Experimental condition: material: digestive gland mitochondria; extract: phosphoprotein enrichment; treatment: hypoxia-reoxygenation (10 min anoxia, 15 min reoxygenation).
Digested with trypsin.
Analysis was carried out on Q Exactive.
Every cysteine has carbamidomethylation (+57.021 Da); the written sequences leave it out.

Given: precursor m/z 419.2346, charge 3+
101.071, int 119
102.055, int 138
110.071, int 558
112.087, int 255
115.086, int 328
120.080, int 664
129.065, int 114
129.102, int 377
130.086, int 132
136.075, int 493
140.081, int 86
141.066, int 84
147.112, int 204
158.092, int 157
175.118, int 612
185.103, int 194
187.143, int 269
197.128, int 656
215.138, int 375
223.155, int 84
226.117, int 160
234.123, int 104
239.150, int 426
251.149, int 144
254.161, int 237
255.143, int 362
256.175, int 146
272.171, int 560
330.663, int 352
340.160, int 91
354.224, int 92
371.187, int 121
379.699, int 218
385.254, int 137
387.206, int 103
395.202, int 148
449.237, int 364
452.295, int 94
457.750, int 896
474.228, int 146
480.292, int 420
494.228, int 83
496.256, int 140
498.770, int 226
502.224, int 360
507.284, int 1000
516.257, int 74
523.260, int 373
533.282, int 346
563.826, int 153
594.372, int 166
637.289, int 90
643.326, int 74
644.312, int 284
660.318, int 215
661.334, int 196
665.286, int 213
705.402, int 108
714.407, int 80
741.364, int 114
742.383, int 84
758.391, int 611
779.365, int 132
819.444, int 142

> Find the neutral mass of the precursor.
First m/z − 1.00728, then × 3: 1254.682 Da.

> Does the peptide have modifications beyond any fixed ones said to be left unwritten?
No.

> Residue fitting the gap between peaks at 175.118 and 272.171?
Observed 97.053, residue mass 97.053, matched to proline (P).

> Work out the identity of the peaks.
175.118 [y1] | 272.171 [y2] | 533.282 [y4] | 661.334 [y5] | 758.391 [y6] | 379.699 [y6²⁺] | 457.750 [y7²⁺] | 507.284 [y8²⁺] | 563.826 [y9²⁺] | 158.092 [y1-NH3] | 254.161 [y2-H2O] | 255.143 [y2-NH3] | 516.257 [y4-NH3] | 644.312 [y5-NH3] | 741.364 [y6-NH3] | 371.187 [y6-NH3²⁺] | 449.237 [y7-NH3²⁺] | 498.770 [y8-NH3²⁺] | 480.292 [b4-H2O] | 705.402 [b6-H2O] | 819.444 [b7-H2O] | 102.055 [a1] | 215.138 [a2] | 226.117 [int PQ] | 256.175 [int VR] | 340.160 [int PQN] | 101.071 [immonium Q] | 112.087 [immonium R-NH3] | 120.080 [immonium F]

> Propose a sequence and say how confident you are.
- ELVRPQNFPR, very strong

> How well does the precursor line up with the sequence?
With a calculated m/z of 419.2350, the error comes to -1.1 ppm.

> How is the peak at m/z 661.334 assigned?
The annotation at m/z 661.334 is y5, which stands for the last 5 residues (QNFPR), charge 1+.